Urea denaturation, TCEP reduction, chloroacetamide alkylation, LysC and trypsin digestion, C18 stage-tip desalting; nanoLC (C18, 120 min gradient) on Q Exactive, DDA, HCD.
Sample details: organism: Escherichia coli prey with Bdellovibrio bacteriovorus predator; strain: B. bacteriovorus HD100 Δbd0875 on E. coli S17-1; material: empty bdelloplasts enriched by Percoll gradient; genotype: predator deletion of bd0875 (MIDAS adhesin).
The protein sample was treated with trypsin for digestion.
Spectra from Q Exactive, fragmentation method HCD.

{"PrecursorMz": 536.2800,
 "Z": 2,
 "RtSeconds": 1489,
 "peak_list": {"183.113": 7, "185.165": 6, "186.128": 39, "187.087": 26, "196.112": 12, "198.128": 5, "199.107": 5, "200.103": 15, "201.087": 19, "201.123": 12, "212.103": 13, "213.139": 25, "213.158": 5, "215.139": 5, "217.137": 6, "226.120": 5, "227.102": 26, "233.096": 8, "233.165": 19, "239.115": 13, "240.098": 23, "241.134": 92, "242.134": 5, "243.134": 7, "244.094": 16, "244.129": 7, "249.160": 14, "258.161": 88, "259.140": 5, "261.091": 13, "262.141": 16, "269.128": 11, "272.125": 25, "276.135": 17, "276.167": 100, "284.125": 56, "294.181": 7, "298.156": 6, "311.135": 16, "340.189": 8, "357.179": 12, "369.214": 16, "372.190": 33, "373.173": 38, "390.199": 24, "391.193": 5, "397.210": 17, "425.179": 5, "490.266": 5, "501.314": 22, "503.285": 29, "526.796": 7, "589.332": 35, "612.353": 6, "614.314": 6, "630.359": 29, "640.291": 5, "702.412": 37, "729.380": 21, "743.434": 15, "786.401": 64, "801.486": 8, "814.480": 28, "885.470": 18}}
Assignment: WVGPEIQDK (confident)
Monoisotopic mass: 1070.5397 Da | Intensity explained: 34% | Backbone bonds with an ion: 6 of 8 | Order not shown by the fragments: P4-E5, D8-K9
Identified fragments: a2 258.161 | y7 786.401 | internal GPE 284.125 | y3-NH3 373.173 | y3-H2O 372.190 | y4 503.285 | y3 390.199 | y6 729.380 | y8 885.470 | internal GPEI 397.210 | y2 262.141 | internal IQD 357.179 | internal PEI 340.189 | y2-H2O 244.129 | y5-H2O 614.314